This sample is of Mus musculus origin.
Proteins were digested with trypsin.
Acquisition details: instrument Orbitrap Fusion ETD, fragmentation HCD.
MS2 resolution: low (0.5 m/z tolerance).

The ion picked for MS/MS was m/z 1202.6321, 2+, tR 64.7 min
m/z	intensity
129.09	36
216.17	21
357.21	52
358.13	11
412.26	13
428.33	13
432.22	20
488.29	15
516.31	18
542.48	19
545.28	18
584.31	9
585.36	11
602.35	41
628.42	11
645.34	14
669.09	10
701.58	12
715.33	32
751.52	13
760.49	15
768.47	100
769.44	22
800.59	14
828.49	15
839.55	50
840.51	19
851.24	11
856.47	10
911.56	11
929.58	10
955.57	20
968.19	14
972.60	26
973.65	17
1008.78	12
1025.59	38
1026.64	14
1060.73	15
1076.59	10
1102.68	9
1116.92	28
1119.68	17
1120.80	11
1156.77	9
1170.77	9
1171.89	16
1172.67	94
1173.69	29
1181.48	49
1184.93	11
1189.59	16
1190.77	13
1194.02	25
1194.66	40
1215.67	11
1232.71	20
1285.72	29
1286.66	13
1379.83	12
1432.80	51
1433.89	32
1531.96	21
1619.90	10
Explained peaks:
357.21 → y3
428.33 → y4
542.48 → y5
768.47 → y7
839.55 → y8
1025.59 → y9
1172.67 → y10
1285.72 → y11
1432.80 → y12
1531.96 → y13
516.31 → b4
645.34 → b5
760.49 → b6
972.60 → b8
1119.68 → b9
1232.71 → b10
1379.83 → b11
129.09 → y1-H2O
751.52 → y7-NH3
628.42 → b5-NH3
856.47 → b7-NH3
955.57 → b8-NH3
1102.68 → b9-NH3
1215.67 → b10-NH3
1619.90 → b13-NH3
488.29 → a4
358.13 → y3 13C
769.44 → y7 13C
840.51 → y8 13C
973.65 → b8 13C
1026.64 → y9 13C
1120.80 → b9 13C
1173.69 → y10 13C
1286.66 → y11 13C
1433.89 → y12 13C
Peptide call: ESK(carb)KEDLVFIFWAPENAPLK [unlikely] or ESKK(carb)EDLVFIFWAPENAPLK [unlikely] or (carb)-ESKKEDLVFIFWAPENAPLK [unlikely]
Too few site-determining ions to place the modification firmly.
Protein: Cofilin-1 (Cfl1, P18760)